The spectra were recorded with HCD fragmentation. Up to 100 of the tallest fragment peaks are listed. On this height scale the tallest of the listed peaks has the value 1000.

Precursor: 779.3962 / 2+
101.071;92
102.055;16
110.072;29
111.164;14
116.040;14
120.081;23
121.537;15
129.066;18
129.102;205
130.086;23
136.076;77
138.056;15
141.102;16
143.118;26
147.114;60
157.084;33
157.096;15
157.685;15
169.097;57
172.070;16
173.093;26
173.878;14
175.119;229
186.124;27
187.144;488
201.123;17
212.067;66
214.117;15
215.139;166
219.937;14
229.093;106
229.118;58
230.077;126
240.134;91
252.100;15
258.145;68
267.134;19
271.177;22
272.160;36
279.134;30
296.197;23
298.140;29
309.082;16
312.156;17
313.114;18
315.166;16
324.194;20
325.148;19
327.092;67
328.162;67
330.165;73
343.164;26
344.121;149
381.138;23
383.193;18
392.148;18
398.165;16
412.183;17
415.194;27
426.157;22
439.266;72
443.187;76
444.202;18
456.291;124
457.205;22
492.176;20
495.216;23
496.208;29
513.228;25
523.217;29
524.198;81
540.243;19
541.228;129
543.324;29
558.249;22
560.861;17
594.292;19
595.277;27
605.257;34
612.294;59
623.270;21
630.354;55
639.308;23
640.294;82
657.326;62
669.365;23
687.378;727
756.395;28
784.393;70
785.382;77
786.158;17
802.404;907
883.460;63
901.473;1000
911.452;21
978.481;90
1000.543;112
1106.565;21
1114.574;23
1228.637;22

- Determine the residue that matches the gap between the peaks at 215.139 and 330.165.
  Difference 115.026, in line with aspartate (D) (residue mass 115.027).

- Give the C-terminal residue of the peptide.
  The residue is arginine (R).

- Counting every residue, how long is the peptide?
  15 residues.

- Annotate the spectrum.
  141.102 internal PA-28, 169.097 internal PA, 175.119 y1, 186.124 internal NV-28, 187.144 a2, 201.123 internal LD-28, 214.117 internal NV, 215.139 b2, 229.093 internal NN, 229.118 internal LD, 230.077 internal DN, 271.177 y2-17, 312.156 b3-18, 328.162 internal NNV, 330.165 b3, 343.164 internal LDN, 344.121 internal DNN, 439.266 y4-17, 443.187 internal DNNV, 444.202 b4, 456.291 y4, 457.205 internal LDNN, 540.243 b5-18, 541.228 b5-17, 543.324 y5, 558.249 b5, 630.354 y6, 639.308 b6-18, 640.294 b6-17, 657.326 b6, 669.365 y7-18, 687.378 y7, 756.395 b7, 784.393 y8-18, 785.382 y8-17, 802.404 y8, 883.460 y9-18, 901.473 y9, 1000.543 y10, 1114.574 y11, 1228.637 y12

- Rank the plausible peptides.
  TLDNNVVN[Deamidated]GSSPAIR (confidence 99%)

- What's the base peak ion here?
  m/z 901.473 corresponds to y9, i.e. the last 9 residues (VNGSSPAIR), charge 1+.

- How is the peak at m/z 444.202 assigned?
  Peak at m/z 444.202, assigned b4: the first 4 residues (TLDN), charge 1+.